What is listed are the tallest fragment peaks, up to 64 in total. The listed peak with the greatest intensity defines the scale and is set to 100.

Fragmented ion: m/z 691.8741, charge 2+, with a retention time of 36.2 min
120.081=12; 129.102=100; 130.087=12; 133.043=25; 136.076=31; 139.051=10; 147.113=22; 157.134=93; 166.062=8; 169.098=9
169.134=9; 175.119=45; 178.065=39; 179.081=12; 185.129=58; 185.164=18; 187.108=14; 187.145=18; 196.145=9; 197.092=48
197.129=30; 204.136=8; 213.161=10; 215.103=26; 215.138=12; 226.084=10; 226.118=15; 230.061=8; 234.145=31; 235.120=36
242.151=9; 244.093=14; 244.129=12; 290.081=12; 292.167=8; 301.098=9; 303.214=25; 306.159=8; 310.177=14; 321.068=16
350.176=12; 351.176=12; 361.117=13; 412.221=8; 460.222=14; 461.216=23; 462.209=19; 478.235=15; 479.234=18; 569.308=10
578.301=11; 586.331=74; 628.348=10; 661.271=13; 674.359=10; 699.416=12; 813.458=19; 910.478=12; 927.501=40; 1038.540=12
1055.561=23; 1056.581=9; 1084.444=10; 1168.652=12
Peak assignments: y1 (175.119), a2 (187.108), b2-H2O (197.092), b2 (215.103), y2 (303.214), b3-H2O (310.177), PGEK internal (412.221), y5-NH3 (569.308), y5 (586.331), y6 (699.416), y7 (813.458), y8-NH3 (910.478), y8 (927.501), y9-NH3 (1038.540), y9 (1055.561), y10 (1168.652)
Likeliest peptide: [Acetyl]-ATLQNNLPGEKR (confidence 85%)
Calculated mass: 1381.7314 Da
Mass error: +1.6 ppm
Bonds covered: 8 of 11
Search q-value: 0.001
Precursor neutral mass: 1381.734 Da

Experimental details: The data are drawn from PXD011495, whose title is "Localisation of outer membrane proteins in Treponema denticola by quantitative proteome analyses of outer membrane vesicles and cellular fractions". The sample is from Treponema denticola ATCC 35405. Experimental condition: strain: ATCC 35405. Digestion: trypsin. Mass spectrometer: Q Exactive. Fragmentation method: HCD.